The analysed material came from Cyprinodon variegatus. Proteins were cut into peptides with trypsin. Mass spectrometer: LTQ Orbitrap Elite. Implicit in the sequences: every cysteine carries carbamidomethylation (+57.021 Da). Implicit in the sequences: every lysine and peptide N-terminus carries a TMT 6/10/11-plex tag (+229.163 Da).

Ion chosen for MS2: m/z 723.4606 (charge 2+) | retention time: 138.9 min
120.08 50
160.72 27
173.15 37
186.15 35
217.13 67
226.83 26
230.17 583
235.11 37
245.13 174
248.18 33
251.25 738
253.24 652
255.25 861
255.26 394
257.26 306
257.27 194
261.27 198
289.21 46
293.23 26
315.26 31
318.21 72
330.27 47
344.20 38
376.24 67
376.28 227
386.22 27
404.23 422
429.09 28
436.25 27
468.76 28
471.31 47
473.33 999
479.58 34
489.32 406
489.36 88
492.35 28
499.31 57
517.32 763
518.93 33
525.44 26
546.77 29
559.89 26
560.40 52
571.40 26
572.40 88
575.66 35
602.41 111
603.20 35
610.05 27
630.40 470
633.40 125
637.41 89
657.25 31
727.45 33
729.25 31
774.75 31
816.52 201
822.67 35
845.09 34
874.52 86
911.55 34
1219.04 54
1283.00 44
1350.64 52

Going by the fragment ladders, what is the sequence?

The precursor at m/z 723.4606 with charge 2+ has a neutral mass of 1444.907 Da.

Reading from the C-terminal end, the y series starts at water plus a proton (19.018):
y1 376.28: +357.26 = K(+229.16)
y2 473.33: +97.05 = P
y3 572.40: +99.07 = V
y5 816.52: +244.12 = possibly F + P, or L/I + M
Delta mass, final y ion to intact peptide (MH+): 629.39 = a gap (residues unknown)

b series | from N-terminus | start H+ (1.007):
b2 404.23: +403.22 = tentatively S + S, after taking off the terminal +229.16
b3 517.32: +113.09 = L/I
b4 630.40: +113.08 = L/I
b5 727.45: +97.05 = P
b6 874.52: +147.07 = F
From the last b ion to the whole peptide (MH+, less water): 553.38 = a gap (residues unknown)

What the steps support is <403.22>LLPFVPK; they leave the rest open. Read L as L or I.

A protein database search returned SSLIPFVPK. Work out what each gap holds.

403.22: [+229.1629]-SS, 403.227 by calculation
Total: 1444.906 Da calculated, 1444.907 Da from the precursor.

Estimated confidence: almost certain
Fragment matches: 473.33: y2, 517.32: b3, 230.17: whole tag, 630.40: b4, 404.23: b2, 489.32: a3, 376.28: y1, 816.52: y5, 245.13: internal PF, 602.41: a4, 572.40: y3, 874.52: b6, 217.13: internal PF-CO, 376.24: a2, 499.31: b3-H2O, 120.08: imm. F, 289.21: a1, 344.20: internal PFV, 727.45: b5, 386.22: b2-H2O